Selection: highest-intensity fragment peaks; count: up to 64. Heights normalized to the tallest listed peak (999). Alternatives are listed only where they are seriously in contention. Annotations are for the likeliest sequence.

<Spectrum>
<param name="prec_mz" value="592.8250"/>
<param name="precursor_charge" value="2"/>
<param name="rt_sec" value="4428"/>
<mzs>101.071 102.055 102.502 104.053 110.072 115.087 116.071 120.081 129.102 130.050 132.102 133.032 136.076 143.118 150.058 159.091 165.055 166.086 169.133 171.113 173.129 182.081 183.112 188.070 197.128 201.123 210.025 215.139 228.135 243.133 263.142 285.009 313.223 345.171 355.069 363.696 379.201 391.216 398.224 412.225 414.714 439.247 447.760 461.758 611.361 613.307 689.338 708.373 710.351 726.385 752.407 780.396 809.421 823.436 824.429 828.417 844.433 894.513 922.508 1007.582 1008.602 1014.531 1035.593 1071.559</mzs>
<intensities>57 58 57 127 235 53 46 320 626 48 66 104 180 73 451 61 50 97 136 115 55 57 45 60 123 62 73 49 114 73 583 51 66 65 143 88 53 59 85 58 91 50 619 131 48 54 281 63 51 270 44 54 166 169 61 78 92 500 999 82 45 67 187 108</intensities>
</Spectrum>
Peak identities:
ion	m/z
imm M	104.053
a2	143.118
y1	150.058
PV-CO internal	169.133
b2	171.113
PV internal	197.128
b3	228.135
y2	263.142
b7^2	363.696
b8^2	412.225
b9^2	461.758
b6	611.361
b7-H2O	708.373
b7	726.385
b8	823.436
y7	844.433
a9	894.513
b9	922.508
y9	1014.531
b10	1035.593
y10	1071.559
Shortlist: {"LGGINRDPVLM": 0.99}
PTMs: none; Elemental formula: C51H89N15O15S; Calculated mass: 1183.6383 Da; Bond coverage: 9 of 10; Observed mass: 1183.635 Da; Specificity: one end was not made by the enzyme; Order not fixed by the main ion series: N5-R6

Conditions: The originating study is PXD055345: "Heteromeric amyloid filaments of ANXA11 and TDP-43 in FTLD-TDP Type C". Sample from Homo sapiens. The sample: material: prefrontal cortex, sarkosyl-insoluble filament extract; clinical group: FTLD-TDP type C; extract: sarkosyl-insoluble, chymotrypsin digest; fraction: 4. Protein cleavage by chymotrypsin. The fragmentation method was HCD, and the measurements were made on Q Exactive Plus.